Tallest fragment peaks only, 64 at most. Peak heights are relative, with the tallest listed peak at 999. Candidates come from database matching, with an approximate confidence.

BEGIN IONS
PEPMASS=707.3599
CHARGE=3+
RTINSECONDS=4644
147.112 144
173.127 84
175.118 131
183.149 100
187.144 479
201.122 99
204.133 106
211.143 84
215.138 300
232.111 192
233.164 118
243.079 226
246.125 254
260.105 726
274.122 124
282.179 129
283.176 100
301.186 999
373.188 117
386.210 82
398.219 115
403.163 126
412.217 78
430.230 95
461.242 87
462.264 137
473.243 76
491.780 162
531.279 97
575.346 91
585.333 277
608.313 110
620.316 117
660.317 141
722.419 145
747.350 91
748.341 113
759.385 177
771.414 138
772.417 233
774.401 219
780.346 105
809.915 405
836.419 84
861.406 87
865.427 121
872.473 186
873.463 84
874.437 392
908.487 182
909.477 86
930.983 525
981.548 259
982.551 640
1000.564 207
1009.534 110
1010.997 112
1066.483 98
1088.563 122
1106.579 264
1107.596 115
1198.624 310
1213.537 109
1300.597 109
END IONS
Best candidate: VC[Carbamidomethyl]LEAGEDFVKIVETEPGK (confident, 99%)
Modified residues: carbamidomethylation on C2
Precursor mass error: +3.4 ppm
Explained intensity: 53%
From protein: Dipeptidyl peptidase 3 (100117644, A0A7M7H393)
Neutral mass: 2119.058 Da
Order not fixed by the main ion series: G6-V10
Explained peaks: y1 147.112, y2 204.133, y3 301.186, y4 430.230, y5 531.279, y6 660.317, y7 759.385, y8 872.473, y9 1000.564, y14²⁺ 774.401, y15²⁺ 809.915, y16²⁺ 874.437, y17²⁺ 930.983, y18²⁺ 1010.997, b2 260.105, b3 373.188, y3-H2O 283.176, y4-H2O 412.217, y9-H2O 982.551, y9-H2O²⁺ 491.780, y16-H2O²⁺ 865.427, a2 232.111, int C[Carbamidomethyl]L-CO 246.125, int C[Carbamidomethyl]L 274.122, int C[Carbamidomethyl]LE 403.163

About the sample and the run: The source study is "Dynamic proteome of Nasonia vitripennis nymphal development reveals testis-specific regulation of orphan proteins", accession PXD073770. Taxonomy: Nasonia vitripennis. Digestion protease: trypsin. The instrument was Q Exactive HF.